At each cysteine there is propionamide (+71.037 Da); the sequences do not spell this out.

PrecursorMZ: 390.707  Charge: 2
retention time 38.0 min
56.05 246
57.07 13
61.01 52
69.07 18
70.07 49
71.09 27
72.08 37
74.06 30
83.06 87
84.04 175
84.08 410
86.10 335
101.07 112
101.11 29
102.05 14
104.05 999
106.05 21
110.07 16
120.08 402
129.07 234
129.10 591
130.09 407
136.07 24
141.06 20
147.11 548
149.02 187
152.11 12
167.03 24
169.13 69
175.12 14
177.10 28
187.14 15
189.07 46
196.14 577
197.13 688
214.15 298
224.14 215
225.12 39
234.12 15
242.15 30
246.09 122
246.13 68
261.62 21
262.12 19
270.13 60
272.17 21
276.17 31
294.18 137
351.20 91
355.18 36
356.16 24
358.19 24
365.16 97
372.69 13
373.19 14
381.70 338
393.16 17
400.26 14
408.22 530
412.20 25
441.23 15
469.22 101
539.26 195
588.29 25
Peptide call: QIMGGFK, probability 99%
Modified residues: none
Elemental formula: C35H57N9O9S
Monoisotopic mass: 779.4000 Da
Intensity explained: 70%
Cleavages seen: 5 of 6
From protein: Protein kinase C and casein kinase substrate in neurons protein 1 (PACSIN1, Q9BY11)
Order taken from the database: Q1-I2
Interpreted peaks:
| m/z | ion |
|---|---|
| 84.04 | immonium Q-NH3 |
| 84.08 | immonium K-NH3 |
| 86.10 | immonium L/I |
| 101.07 | a1 |
| 101.11 | immonium K |
| 104.05 | immonium M |
| 120.08 | immonium F |
| 129.10 | y1-H2O |
| 130.09 | y1-NH3 |
| 147.11 | y1 |
| 189.07 | MG internal |
| 214.15 | a2 |
| 224.14 | b2-H2O |
| 225.12 | b2-NH3 |
| 242.15 | b2 |
| 246.09 | MGG internal |
| 261.62 | y5-NH3++ |
| 262.12 | GGF internal |
| 270.13 | y5++ |
| 276.17 | y2-H2O |
| 294.18 | y2 |
| 351.20 | y3 |
| 355.18 | b3-H2O |
| 356.16 | b3-NH3 |
| 373.19 | b3 |
| 381.70 | precursor-H2O++ |
| 393.16 | MGGF internal |
| 408.22 | y4 |
| 412.20 | b4-H2O |
| 469.22 | b5-H2O |
| 539.26 | y5 |

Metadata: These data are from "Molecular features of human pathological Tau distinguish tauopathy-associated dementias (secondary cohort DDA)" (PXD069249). The sample analysed here came from Homo sapiens. Brain homogenised, sarkosyl-insoluble fraction isolated, FASP digestion with trypsin, C18 desalting; nanoLC (120 min gradient, C18) on Q Exactive, label-free DDA with HCD. The sample: material: brain tissue, Brodmann area 39; extract: sarkosyl-insoluble fraction; clinical group: corticobasal degeneration. Enzymatic digestion was performed using trypsin. Measured on Q Exactive HF (HCD).